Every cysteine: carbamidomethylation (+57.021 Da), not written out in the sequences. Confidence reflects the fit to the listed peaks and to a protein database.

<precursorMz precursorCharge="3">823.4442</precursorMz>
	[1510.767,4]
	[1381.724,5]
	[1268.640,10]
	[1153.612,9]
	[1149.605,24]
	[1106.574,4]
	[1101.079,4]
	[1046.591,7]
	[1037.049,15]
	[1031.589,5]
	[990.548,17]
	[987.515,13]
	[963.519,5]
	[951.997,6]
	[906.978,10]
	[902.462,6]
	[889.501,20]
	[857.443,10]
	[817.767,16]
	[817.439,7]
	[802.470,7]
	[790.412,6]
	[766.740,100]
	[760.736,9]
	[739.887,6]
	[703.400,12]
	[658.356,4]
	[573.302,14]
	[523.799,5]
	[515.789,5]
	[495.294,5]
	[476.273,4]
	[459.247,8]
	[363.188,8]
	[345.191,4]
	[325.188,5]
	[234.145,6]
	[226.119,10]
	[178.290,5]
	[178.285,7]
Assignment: GLPQVAVGHVELDYTSVNLIESK
ID confidence: 0.99
Modifications: none
Elemental formula: C110H178N28O36
Explained intensity: 79%
Cleavages seen: 17 of 22
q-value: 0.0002
Source protein: NADPH-dependent 7-cyano-7-deazaguanine reductase (queF, Q8X6S9)
Observed mass: 2467.311 Da
Residues whose order the peaks leave open: G1-L2, G8-V10, N18-L19, S22-K23
Fragment annotation:
y21+++	766.740
y21++	1149.605
y8	889.501
y9	990.548
precursor-NH3+++	817.767
y19++	1037.049
y18++	987.515
y6	703.400
PQ internal	226.119
y11	1268.640
y10	1153.612
y3	363.188
y4-NH3	459.247
y7	802.470
precursor-H2O+++	817.439
b15++	790.412
y2	234.145
b14++	739.887
y17++	951.997
y16++	902.462
b5	495.294
PQV internal	325.188
y12	1381.724
y4	476.273
y13	1510.767
b13++	658.356
y20++	1101.079

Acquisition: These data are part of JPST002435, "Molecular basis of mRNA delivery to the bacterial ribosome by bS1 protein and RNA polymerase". The specimen is from Escherichia coli. Recorded for this sample: fraction: peptide SEC fraction 7. For digestion, trypsin was used. How were the spectra acquired? On Orbitrap Fusion Lumos, using HCD.